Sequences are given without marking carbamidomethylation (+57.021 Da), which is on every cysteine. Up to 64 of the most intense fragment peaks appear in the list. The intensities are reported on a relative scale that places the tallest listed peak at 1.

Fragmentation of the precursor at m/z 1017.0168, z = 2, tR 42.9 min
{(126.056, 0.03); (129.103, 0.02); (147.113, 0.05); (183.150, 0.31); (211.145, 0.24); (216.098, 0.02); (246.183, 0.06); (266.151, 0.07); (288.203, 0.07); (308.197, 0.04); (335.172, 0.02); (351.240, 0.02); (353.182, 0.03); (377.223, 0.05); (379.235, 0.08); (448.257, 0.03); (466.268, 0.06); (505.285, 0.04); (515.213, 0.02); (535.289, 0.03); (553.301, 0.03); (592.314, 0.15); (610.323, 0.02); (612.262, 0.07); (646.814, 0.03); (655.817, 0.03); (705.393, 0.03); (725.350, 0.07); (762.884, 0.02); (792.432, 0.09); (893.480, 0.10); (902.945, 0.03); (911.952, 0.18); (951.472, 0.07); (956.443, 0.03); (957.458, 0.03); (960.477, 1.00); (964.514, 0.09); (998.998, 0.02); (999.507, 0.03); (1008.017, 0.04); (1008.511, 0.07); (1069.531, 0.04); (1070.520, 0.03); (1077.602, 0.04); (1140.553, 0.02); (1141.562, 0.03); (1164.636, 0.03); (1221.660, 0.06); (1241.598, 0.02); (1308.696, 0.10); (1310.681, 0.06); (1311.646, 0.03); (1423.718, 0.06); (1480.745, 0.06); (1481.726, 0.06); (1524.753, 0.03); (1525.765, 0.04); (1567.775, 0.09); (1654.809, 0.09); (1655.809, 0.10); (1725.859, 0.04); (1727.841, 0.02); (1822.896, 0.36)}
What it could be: {"LPPASSGDSGSLATSISQMVK": "firm"}
Chemical formula: C85H145N23O32S; Mass error: +2.2 ppm; Explained intensity: 87%; Protein: Integrin-linked kinase-associated serine/threonine phosphatase 2C (ILKAP, Q9H0C8); Location: 51-71; Protein's organism: Homo sapiens; Order not shown by the fragments: none
Peak assignments:
  147.113 y1
  246.183 y2
  377.223 y3
  505.285 y4
  592.314 y5
  705.393 y6
  792.432 y7
  893.480 y8
  964.514 y9
  1077.602 y10
  1164.636 y11
  1221.660 y12
  1308.696 y13
  1423.718 y14
  1480.745 y15
  1567.775 y16
  1654.809 y17
  1725.859 y18
  1822.896 y19
  911.952 y19^2+
  960.477 y20^2+
  211.145 b2
  308.197 b3
  379.235 b4
  466.268 b5
  553.301 b6
  610.323 b7
  725.350 b8
  956.443 b11
  1069.531 b12
  1140.553 b13
  1241.598 b14
  129.103 y1-18
  902.945 y19-18^2+
  951.472 y20-18^2+
  448.257 b5-18
  535.289 b6-18
  183.150 a2
  351.240 a4
  1008.017 p-18^2+
  1008.511 p-17^2+
  216.098 internal SQ
  266.151 internal PPA
  353.182 internal PPAS
  515.213 internal PASSGD
  1141.562 b13 13C
  1655.809 y17 13C

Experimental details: This one is from Homo sapiens. Fragmentation: HCD.